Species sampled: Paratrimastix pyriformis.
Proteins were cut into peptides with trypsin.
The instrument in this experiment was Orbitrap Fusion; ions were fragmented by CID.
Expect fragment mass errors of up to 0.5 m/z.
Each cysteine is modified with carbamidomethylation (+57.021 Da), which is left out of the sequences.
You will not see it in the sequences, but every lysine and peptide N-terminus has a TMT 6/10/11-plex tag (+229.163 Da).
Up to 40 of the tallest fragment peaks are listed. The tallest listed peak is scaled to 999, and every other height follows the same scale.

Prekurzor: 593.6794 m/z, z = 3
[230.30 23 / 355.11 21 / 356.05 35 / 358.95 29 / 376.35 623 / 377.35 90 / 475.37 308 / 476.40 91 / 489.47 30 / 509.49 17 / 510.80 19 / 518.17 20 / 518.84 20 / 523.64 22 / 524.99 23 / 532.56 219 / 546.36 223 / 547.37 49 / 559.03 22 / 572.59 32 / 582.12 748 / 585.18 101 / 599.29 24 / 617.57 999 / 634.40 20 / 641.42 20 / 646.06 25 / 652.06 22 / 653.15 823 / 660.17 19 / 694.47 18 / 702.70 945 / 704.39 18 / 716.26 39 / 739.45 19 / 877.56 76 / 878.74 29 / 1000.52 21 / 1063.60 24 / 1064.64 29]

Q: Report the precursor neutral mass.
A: It is 1778.016 Da, since (m/z − 1.00728) × 3 gives that value.

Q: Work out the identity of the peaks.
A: y1+ +K (376.35), y2+ +V (475.37), y3+ +A (546.36), y5++ +VA (358.95), b4+ (634.40), b7+ +GAD (877.56), b8+ +W (1063.60), b8++ (532.56), b9++ +V (582.12), b11++ +AA (653.15), b12++ +V (702.70), y4+ or b10++ (617.57), y1+ isotope (377.35), y2+ isotope (476.40), y3+ isotope (547.37), b7+ isotope (878.74)

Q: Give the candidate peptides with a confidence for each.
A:
1) YAAVGADWVAAVK: 99%

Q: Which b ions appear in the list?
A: b4, b7, b8, b9, b11 and b12.

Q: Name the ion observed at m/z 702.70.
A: Ion: b12++. m/z: 702.70. Corresponds to the first 12 residues (YAAVGADWVAAV), charge 2+.

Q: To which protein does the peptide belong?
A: Ankyrin repeat protein (PAPYR_10338, A0ABQ8U654), residues 1803 to 1815.